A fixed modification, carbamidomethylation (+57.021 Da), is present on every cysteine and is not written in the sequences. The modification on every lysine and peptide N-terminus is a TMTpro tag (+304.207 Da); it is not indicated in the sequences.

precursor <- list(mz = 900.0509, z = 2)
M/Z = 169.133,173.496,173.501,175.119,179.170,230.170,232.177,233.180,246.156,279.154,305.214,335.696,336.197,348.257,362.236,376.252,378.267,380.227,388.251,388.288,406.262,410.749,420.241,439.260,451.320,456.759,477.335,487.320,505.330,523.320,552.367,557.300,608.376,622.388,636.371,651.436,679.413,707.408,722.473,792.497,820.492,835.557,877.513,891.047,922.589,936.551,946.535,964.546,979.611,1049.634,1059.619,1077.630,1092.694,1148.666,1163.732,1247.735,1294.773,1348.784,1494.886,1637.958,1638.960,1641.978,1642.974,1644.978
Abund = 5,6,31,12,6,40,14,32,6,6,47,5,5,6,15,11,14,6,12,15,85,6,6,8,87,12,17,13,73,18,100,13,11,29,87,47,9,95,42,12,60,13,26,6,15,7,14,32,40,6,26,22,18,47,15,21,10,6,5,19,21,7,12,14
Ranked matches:
* TVMALGSLAVTK (confidence 99%)
Formula: C68[13C]14H145N15[15N]4O22S | Calculated monoisotopic mass: 1798.0883 Da | Mass error: -0.6 ppm | Backbone bonds with an ion: 11 of 11 | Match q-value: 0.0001 | Residues whose order the peaks leave open: none
Annotation:
305.214: tag ion
378.267: a(1)
406.262: b(1)
451.320: y(1)
477.335: a(2)
487.320: b(2)-H2O
505.330: b(2)
552.367: y(2)
608.376: a(3)
636.371: b(3)
651.436: y(3)
679.413: a(4)
707.408: b(4)
722.473: y(4)
792.497: a(5)
820.492: b(5)
835.557: y(5)
877.513: b(6)
891.047: precursor-H2O 2+
922.589: y(6)
936.551: a(7)
946.535: b(7)-H2O
964.546: b(7)
979.611: y(7)
1049.634: a(8)
1059.619: b(8)-H2O
1077.630: b(8)
1092.694: y(8)
1148.666: b(9)
1163.732: y(9)
1247.735: b(10)
1294.773: y(10)
1348.784: b(11)

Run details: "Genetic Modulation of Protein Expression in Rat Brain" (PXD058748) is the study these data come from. Organism: Rattus norvegicus. Enzyme used for proteolysis: trypsin. Instrument: Orbitrap Fusion; fragmentation: HCD.